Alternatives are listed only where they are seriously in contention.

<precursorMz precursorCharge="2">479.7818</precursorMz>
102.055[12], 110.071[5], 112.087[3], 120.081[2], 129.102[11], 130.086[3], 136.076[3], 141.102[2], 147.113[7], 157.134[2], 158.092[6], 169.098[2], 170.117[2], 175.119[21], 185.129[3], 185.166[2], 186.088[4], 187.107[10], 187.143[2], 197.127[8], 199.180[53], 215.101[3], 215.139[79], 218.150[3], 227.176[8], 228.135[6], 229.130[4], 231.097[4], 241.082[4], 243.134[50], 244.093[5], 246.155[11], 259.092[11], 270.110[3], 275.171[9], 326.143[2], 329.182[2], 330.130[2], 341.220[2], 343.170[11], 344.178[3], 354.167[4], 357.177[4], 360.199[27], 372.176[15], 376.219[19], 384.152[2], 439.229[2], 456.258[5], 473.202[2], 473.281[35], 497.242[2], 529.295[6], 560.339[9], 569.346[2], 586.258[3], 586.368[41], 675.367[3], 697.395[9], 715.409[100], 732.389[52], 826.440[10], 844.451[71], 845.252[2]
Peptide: IIGDAITGAK
Probability correct: 99%
Alternatives: none
Mods: none; Formula: C42H75N11O14; Bonds covered: 7 of 9; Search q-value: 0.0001; Protein: Leucine/isoleucine/valine transporter subunit, periplasmic-binding component of ABC superfamily (livK1, Q1LKG9); Species: Cupriavidus metallidurans; Neutral mass: 957.549 Da
Fragment annotation: {"y1": 147.113, "y2": 218.150, "y3": 275.171, "y4": 376.219, "y6": 560.339, "y7": 675.367, "y8": 732.389, "b2": 227.176, "y1-H2O": 129.102, "y1-NH3": 130.086, "y7-H2O²⁺": 329.182, "a2": 199.180, "internal GDA": 244.093, "internal IGDA": 357.177}
Apparently also in the isolation window: IEELLNAR, 2+, precursor 479.27. Ions: y1 175.119, b2 243.134, y2 246.155, y3 360.199, b3 372.176, y4 473.281, y5 586.368, y6 715.409, y7 844.451

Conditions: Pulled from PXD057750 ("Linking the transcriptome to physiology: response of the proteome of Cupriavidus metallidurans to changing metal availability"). Material from Cupriavidus metallidurans CH34 was analysed. Conditions of this sample: medium: Tris-buffered mineral salt medium with sodium gluconate. For digestion, trypsin was used. Acquisition: HCD on Orbitrap Exploris 480.